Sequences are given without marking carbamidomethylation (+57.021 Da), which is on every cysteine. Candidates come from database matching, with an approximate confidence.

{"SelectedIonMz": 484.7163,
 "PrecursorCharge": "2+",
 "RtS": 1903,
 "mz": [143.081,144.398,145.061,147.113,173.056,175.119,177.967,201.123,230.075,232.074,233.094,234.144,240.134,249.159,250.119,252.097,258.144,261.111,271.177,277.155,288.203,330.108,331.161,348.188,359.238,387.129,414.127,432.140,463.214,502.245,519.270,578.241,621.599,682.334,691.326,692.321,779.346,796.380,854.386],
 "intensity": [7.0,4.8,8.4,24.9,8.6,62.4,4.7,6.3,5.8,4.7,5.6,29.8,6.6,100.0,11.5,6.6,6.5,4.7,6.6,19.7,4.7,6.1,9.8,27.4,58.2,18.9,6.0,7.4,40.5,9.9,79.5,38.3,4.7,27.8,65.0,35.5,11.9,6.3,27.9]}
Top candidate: GDNYCALR - almost certain, 99%
Formula: C39H61N13O14S
Monoisotopic mass: 967.4182 Da
Mass error: -0.1 ppm
Explained intensity: 35%
Backbone bonds with an ion: 6 of 7
Protein's organism: Homo sapiens
Precursor neutral mass: 967.418 Da
Stretches of unproven order: G1-D2
Fragment matches: a2 (145.061) | b2 (173.056) | y1 (175.119) | y2-NH3 (271.177) | y2 (288.203) | y3 (359.238) | y4-NH3 (502.245) | y4 (519.270) | y5 (682.334) | y6-NH3 (779.346) | y6 (796.380)

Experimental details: Source organism: Homo sapiens. The protein sample was treated with trypsin for digestion. Instrument = Q Exactive; fragmentation = HCD.